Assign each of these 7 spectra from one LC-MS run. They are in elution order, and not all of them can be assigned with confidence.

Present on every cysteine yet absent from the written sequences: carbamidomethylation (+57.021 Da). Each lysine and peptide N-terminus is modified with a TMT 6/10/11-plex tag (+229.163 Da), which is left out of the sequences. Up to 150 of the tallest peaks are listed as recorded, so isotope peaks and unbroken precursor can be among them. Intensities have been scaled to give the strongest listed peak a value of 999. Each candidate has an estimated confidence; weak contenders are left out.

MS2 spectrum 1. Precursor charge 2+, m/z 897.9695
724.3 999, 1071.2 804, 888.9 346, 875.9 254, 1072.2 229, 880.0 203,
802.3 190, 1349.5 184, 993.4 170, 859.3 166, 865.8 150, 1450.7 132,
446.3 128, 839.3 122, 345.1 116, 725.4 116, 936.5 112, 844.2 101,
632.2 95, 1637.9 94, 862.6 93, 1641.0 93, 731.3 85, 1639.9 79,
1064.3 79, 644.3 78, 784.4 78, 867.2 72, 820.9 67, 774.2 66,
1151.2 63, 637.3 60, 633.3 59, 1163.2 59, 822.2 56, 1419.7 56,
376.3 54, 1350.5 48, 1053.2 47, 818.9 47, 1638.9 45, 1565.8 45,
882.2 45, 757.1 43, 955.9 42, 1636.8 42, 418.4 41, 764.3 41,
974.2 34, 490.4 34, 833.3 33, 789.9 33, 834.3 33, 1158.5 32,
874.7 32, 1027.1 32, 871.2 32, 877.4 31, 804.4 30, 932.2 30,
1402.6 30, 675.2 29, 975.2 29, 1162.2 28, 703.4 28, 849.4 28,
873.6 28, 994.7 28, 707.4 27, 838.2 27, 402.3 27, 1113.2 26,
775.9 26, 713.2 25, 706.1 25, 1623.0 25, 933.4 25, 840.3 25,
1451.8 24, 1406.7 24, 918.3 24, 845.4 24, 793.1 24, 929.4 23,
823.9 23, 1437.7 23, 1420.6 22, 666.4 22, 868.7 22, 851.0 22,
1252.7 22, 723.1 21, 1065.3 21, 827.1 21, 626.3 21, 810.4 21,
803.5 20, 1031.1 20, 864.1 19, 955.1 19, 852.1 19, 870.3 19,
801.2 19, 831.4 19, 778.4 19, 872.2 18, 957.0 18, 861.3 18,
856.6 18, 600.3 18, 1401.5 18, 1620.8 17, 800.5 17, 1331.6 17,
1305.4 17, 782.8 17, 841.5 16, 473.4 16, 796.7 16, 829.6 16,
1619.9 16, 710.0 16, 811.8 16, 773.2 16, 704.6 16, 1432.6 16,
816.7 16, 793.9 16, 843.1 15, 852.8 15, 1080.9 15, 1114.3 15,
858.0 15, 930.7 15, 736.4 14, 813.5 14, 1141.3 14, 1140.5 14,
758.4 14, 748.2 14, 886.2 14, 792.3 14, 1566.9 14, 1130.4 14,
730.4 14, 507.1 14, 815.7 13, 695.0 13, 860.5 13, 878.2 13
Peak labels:
y1 +K 376.3
y3 +FN 637.3
y4 +S 724.3
y5 +N[Deamidated] 839.3
y6 +P 936.5
y7 +G 993.4
y11 1349.5
y11²⁺ 675.2
y12 +T 1450.7
b1 +D 345.1
b2 +T 446.3
b4 +PT 644.3
b5 +S 731.3
b6 +A 802.3
b7 +G 859.3
b10 +PN[Deamidated]S 1158.5
b12 +FN 1419.7
y6-H2O 918.3
b4-H2O 626.3
b5-H2O 713.2
p-H2O²⁺ 888.9
y4 13C 725.4
b6 13C 803.5
y5 13C 840.3
y11 13C 1350.5
b12 13C 1420.6
y12 13C 1451.8
Shortlist:
#1 DTPTSAGPN[Deamidated]SFNK | near certain
Error: +2.4 ppm; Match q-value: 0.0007

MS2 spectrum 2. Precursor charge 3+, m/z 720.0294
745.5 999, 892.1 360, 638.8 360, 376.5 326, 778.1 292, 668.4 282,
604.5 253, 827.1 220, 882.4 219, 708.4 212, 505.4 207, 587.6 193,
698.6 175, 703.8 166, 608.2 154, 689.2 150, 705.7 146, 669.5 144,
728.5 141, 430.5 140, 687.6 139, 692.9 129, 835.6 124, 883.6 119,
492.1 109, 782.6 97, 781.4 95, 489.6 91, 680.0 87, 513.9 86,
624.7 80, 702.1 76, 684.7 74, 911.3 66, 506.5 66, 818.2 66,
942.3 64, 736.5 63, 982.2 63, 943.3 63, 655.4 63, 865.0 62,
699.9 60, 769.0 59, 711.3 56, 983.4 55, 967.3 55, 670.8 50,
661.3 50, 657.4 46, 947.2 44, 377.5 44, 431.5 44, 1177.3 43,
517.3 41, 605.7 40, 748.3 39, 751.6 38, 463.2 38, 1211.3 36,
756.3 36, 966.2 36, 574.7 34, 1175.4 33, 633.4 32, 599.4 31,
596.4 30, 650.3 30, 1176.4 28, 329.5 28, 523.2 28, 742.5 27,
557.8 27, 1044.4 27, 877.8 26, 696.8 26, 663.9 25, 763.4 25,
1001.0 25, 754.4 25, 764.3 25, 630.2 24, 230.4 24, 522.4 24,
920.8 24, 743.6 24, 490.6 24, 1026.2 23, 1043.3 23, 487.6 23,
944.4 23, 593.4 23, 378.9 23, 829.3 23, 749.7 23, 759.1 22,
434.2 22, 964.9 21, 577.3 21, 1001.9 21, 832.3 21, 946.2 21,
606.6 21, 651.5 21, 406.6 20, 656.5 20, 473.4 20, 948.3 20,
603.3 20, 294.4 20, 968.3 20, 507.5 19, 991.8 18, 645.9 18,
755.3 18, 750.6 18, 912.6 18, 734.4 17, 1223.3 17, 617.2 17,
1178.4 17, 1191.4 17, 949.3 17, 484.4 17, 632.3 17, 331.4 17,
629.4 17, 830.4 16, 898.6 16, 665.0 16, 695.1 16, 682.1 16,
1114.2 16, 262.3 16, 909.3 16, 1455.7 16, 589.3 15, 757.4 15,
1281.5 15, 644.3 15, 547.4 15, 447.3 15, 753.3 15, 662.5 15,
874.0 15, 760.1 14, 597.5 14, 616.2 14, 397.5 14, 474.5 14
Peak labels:
y1 +K 376.5
y2 +I 489.6
y3 +D 604.5
y4 +V 703.8
y9²⁺ 624.7
y11²⁺ +SY 749.7
b1 +V 329.5
b3 +GM 517.3
b8²⁺ 513.9
b12²⁺ 728.5
b13²⁺ +V 778.1
b14²⁺ +D 835.6
b15²⁺ +I 892.1
y3-NH3 587.6
y1 13C 377.5
y2 13C 490.6
y3 13C 605.7
Shortlist:
#1 VGMGSSYN[Deamidated]GQDEVDIK | very likely
Error: -0.1 ppm; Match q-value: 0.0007

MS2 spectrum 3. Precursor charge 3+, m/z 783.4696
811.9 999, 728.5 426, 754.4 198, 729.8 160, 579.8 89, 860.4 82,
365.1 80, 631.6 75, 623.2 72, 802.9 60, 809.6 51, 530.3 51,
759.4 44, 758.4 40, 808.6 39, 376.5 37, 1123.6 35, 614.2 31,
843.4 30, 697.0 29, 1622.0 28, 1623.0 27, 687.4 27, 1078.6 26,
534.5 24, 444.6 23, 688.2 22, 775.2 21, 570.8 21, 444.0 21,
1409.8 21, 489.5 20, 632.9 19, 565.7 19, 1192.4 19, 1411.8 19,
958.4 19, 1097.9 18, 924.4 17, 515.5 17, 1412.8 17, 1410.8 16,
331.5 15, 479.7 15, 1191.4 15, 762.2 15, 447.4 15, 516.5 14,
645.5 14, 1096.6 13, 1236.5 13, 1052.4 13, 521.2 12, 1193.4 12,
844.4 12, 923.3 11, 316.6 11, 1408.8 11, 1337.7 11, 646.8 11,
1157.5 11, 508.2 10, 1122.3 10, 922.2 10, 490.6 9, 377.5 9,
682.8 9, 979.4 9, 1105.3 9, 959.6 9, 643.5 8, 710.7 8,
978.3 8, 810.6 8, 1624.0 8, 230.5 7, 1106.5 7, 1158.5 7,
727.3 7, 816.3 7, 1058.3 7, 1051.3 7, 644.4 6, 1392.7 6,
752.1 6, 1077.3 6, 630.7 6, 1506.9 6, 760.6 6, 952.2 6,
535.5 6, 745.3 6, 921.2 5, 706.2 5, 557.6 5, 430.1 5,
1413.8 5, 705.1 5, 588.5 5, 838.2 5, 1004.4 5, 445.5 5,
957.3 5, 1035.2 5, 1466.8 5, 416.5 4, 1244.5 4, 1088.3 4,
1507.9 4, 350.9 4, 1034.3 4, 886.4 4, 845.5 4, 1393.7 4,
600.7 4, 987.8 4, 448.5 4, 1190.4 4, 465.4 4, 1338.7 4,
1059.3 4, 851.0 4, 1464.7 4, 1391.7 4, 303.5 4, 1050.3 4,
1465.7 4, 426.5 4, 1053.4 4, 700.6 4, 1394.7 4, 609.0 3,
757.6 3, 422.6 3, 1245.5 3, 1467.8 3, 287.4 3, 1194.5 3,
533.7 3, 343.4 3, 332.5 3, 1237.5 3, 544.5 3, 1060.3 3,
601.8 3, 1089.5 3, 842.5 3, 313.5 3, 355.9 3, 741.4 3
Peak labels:
y1 +K 376.5
y8²⁺ 579.8
y8-H2O²⁺ 570.8
y1 13C 377.5
Shortlist:
#1 ILHCLARPEARRGNVK | long shot
#2 TQAPPSVILGVTNPFFAK at M+3 | long shot
Another sequence also explains some of the peaks.

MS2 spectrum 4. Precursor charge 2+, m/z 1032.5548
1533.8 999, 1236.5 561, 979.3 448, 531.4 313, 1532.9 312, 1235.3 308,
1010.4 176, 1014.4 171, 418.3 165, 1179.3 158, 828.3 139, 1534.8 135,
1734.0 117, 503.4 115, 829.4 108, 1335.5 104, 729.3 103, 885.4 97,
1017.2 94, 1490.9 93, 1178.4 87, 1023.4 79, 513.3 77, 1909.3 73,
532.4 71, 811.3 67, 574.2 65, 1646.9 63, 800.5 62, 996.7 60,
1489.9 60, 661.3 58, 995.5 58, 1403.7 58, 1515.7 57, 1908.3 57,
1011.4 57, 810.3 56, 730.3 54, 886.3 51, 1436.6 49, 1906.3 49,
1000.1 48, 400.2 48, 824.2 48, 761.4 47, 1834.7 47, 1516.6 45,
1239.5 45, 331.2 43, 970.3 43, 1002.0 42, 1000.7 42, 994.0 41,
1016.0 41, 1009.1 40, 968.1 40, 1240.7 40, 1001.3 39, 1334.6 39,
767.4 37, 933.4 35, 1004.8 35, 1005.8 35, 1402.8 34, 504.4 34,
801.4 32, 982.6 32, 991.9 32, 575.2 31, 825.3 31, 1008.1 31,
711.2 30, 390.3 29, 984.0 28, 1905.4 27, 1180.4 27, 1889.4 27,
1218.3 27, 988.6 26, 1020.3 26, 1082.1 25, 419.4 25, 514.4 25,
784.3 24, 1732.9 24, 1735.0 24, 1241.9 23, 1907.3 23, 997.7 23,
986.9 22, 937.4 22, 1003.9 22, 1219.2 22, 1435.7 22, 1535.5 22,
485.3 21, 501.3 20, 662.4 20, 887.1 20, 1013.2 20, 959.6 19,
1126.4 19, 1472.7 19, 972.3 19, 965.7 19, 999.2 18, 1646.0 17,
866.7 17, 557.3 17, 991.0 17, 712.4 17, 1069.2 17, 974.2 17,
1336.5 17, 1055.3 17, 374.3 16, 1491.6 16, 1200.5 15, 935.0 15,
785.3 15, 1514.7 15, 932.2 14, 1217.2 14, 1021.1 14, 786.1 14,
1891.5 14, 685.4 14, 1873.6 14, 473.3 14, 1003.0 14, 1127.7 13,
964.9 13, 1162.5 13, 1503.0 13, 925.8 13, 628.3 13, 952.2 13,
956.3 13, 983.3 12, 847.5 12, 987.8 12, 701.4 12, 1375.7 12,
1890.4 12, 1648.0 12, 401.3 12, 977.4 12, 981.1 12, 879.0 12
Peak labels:
y5 574.2
y6 +S 661.3
y7 +Y 824.2
y8 +L 937.4
y11 +PSG 1178.4
y12 +G 1235.3
y13 +V 1334.6
y14 +T 1435.7
y15 +P 1532.9
b1 +T 331.2
b2 +S 418.3
b3 +L 531.4
b5 +PT 729.3
b6 +V 828.3
b7 +G 885.4
b8 +P 982.6
b11 +SGL 1239.5
b12 +Y 1402.8
b2-H2O 400.2
b3-H2O 513.3
b5-H2O 711.2
b6-H2O 810.3
a3 503.4
a6 800.5
b2-H2O 13C 401.3
b2 13C 419.4
b3-H2O 13C 514.4
b3 13C 532.4
y5 13C 575.2
y6 13C 662.4
b5-H2O 13C 712.4
b5 13C 730.3
y7 13C 825.3
b7 13C 886.3
b11 13C 1240.7
Shortlist:
#1 TSLPTVGPSGLYSPSTNR at M+1 | very likely
#2 TSLPTVGPSGLYSPSTN[Deamidated]R | long shot
The 1 Da shift has two readings: isotope or deamidation.
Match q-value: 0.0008

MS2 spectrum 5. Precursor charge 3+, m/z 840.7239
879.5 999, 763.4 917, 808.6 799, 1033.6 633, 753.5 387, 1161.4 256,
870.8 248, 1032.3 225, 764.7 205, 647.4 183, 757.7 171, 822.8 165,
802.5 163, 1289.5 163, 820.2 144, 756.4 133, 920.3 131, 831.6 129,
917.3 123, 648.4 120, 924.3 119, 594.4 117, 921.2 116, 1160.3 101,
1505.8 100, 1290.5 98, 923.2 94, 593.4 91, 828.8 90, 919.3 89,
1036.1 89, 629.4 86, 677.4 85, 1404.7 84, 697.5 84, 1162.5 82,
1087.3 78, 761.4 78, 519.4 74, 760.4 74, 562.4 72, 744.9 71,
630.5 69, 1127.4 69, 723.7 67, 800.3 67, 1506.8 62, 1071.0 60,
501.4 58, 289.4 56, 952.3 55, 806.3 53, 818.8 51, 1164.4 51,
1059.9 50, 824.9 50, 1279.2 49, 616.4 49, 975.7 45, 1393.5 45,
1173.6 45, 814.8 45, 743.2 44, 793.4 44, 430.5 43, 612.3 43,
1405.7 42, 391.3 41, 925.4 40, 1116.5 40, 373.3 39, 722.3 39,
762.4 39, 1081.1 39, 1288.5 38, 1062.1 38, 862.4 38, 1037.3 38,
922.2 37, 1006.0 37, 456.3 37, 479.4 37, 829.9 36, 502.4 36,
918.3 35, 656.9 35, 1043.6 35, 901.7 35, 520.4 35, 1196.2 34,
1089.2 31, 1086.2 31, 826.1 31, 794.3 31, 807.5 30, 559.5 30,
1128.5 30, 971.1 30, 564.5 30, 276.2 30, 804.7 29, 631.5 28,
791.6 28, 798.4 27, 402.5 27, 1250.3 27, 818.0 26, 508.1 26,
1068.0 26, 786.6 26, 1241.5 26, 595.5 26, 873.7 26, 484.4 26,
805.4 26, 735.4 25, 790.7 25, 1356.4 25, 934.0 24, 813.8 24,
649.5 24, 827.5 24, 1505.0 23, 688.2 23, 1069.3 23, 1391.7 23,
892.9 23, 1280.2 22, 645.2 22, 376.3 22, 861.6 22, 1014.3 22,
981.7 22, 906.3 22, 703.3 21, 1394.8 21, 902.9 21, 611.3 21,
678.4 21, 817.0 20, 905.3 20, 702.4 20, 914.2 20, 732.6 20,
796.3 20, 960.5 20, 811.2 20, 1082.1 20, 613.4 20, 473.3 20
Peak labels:
y5 677.4
y6 +E 806.3
y8 +DN[Deamidated] 1036.1
y11 +NDQ 1393.5
y11²⁺ 697.5
y12²⁺ +L 753.5
y13²⁺ +P 802.5
y15²⁺ +PG 879.5
y18²⁺ +TGF 1032.3
b5 763.4
b7 +PG 917.3
b9 +PL 1127.4
y15-NH3²⁺ or y15-H2O²⁺ 870.8
y5 13C 678.4
y6 13C 807.5
b7 13C 918.3
y8 13C 1037.3
b9 13C 1128.5
Shortlist:
#1 DLTGFPGPLNDQDN[Deamidated]EDCINR | very likely
Error: +2.4 ppm; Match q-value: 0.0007

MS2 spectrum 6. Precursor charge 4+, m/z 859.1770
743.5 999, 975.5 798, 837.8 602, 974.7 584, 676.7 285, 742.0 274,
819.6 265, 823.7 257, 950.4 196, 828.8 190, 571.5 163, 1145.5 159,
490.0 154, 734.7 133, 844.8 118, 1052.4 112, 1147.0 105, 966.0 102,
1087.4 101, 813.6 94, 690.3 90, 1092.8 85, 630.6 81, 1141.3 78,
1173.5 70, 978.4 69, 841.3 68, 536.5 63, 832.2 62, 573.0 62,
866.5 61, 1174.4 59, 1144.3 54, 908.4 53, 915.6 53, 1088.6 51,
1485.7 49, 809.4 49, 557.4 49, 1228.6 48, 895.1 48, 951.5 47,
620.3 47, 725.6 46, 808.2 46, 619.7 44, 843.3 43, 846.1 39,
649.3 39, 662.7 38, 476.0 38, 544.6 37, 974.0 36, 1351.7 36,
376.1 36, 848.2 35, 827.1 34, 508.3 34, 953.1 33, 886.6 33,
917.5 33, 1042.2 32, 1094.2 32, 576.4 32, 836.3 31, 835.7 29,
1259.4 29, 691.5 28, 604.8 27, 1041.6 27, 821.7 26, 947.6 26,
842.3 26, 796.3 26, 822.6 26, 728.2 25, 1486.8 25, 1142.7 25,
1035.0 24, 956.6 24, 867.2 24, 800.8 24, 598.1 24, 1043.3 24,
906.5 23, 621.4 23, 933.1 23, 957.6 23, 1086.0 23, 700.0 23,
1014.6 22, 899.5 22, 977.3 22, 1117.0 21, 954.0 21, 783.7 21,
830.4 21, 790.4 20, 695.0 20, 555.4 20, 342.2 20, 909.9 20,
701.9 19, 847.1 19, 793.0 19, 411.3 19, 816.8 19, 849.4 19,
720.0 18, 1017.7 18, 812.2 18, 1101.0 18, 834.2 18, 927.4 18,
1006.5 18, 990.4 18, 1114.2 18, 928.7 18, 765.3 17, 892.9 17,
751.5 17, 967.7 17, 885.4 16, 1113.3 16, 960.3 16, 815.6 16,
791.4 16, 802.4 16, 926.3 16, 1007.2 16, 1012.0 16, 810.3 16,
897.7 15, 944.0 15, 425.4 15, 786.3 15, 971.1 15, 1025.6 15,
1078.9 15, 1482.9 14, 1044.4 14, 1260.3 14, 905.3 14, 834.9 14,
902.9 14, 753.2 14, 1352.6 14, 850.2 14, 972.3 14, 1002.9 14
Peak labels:
y5 690.3
y7 +IF 950.4
y8 +H 1087.4
y10 +N[Deamidated]G 1259.4
y10²⁺ 630.6
y12 +PE 1485.7
y12²⁺ 743.5
y13²⁺ +D 800.8
y19²⁺ 1147.0
y20²⁺ +Y 1228.6
y20³⁺ 819.6
b4 978.4
b5²⁺ +Y 571.5
b7 +PI 1351.7
b7²⁺ 676.7
b8²⁺ +M 742.0
b9²⁺ +Y 823.7
b12²⁺ +STD 974.7
b15²⁺ +PEN[Deamidated] 1145.5
b17³⁺ +GH 828.8
b12-H2O²⁺ 966.0
b4²⁺ or y12-H2O³⁺ 490.0
y12-NH3²⁺ or y12-H2O²⁺ 734.7
y5 13C 691.5
y7 13C 951.5
y10 13C 1260.3
b7 13C 1352.6
y12 13C 1486.8
Shortlist:
#1 YKVEYPIMYSTDPEN[Deamidated]GHIFNCIQR | very likely
Error: -2.9 ppm; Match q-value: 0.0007

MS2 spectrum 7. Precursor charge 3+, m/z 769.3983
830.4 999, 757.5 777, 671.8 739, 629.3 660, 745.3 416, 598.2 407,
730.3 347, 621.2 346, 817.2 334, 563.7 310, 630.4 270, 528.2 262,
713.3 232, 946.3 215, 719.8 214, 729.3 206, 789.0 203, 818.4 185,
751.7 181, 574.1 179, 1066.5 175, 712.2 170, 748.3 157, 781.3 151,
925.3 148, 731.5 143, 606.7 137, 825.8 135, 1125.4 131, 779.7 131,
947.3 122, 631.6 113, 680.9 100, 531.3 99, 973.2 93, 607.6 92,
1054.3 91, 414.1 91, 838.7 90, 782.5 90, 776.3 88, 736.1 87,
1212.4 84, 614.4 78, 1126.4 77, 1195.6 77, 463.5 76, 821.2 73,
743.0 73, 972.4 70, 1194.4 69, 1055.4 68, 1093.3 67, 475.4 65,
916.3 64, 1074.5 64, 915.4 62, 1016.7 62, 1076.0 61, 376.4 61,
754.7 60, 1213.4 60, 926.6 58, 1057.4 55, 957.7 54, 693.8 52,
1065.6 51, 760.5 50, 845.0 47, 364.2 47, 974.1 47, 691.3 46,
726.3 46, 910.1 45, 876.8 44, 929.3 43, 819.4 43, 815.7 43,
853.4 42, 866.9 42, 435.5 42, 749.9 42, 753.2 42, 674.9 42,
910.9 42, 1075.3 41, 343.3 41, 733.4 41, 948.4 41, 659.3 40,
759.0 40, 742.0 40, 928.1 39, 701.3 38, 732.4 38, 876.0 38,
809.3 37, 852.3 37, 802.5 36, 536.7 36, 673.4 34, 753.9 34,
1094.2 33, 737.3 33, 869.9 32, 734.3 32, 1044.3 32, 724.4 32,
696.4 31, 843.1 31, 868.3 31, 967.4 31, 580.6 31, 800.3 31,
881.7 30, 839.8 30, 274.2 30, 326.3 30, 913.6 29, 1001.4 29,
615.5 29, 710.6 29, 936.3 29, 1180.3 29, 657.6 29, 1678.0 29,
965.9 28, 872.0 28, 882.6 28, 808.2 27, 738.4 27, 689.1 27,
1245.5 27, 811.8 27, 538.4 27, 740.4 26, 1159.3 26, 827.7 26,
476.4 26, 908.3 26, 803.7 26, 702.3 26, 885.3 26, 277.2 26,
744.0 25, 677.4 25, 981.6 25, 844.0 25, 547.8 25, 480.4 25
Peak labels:
y5 629.3
y6 +T 730.3
y7 +S 817.2
y8 +E 946.3
y14²⁺ 789.0
b1 +I 343.3
b4 +TGL 614.4
b5 +D 729.3
b7 +PV 925.3
b8 +E 1054.3
b9 +A 1125.4
b9²⁺ 563.7
b10 +S 1212.4
b10²⁺ 606.7
b12²⁺ +FE 745.3
b14²⁺ +ST 838.7
y6-NH3 713.3
b4 13C 615.5
y5 13C 630.4
y6 13C 731.5
y7 13C 818.4
y8 13C 947.3
b8 13C 1055.4
b9 13C 1126.4
b10 13C 1213.4
Shortlist:
#1 ITGLDPVEASFESTPEEVR at M+1 | near certain
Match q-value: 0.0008

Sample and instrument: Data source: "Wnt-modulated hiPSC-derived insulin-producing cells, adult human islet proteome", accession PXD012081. The sample was taken from Homo sapiens. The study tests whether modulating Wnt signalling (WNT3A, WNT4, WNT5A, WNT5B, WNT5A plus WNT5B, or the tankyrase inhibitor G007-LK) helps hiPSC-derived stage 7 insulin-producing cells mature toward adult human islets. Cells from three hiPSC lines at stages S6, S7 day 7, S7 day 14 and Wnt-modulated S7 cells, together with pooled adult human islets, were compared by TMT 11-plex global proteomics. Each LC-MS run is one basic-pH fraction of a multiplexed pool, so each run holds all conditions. The sample: run type: fraction series; material: hiPSC-derived pancreatic endocrine cells and adult pancreatic islets (mixed in TMT pool); extract: basic pH reversed-phase peptide fraction. Digestion was done with trypsin. Fragmentation by CID; spectra measured on Orbitrap Fusion. MS2 resolution: low (0.5 m/z tolerance).